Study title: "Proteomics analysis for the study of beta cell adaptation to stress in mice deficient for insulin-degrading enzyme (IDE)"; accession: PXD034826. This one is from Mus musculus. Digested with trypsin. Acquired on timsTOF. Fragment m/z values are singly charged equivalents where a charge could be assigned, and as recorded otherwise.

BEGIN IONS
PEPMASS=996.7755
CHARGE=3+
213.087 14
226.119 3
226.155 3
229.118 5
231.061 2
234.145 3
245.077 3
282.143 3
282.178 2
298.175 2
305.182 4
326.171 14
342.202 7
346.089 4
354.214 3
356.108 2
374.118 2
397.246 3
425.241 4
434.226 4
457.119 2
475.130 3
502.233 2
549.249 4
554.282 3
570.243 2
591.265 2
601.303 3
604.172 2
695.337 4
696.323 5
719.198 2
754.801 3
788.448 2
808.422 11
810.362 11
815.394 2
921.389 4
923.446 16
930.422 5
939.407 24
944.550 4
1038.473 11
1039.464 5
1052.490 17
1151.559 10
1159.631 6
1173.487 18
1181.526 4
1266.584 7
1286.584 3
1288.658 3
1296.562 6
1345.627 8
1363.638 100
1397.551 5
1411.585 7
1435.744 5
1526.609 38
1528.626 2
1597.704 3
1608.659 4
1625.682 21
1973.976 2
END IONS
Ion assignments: 234.145 y2+ +SK, 305.182 y3+ +A, 434.226 y4+ +E, 549.249 y5+ +D, 696.323 y6+ +F, 810.362 y7+ +N, 939.407 y8+ +E, 1038.473 y9+ +V, 1151.559 y10+ +L, 1266.584 y11+ +D, 1363.638 y12+ +P, 226.119 b2+ +(cam)-AP, 354.214 b3+ +K, 695.337 b6+ +PED, 808.422 b7+ +I, 923.446 b8+ +D, 1052.490 b9+ +E, 1181.526 b10+ +E, 591.265 b10++, 1296.562 b11+ +D, 1411.585 b12+ +D, 1526.609 b13+ +D, 1625.682 b14+ +V, 921.389 y8-H2O+, 1345.627 y12-H2O+, 282.143 b5-NH3++, 754.801 b13-H2O++, 1608.659 b14-NH3+, 213.087 int. PD, 226.155 int. PK, 229.118 int. DI, 231.061 int. DD, 245.077 int. ED, 326.171 int. PDL, 342.202 int. LVE, 346.089 int. DDD, 356.108 int. DEE-H2O, 374.118 int. DEE, 425.241 int. VPDL, 475.130 int. EDDD, 554.282 int. PDLVE, 570.243 int. PEDID
Proposed peptide: (cam)-APKPEDIDEEDDDVPDLVENFDEASK
Confidence: moderate, 65%
Close rivals: other (very low, 35%)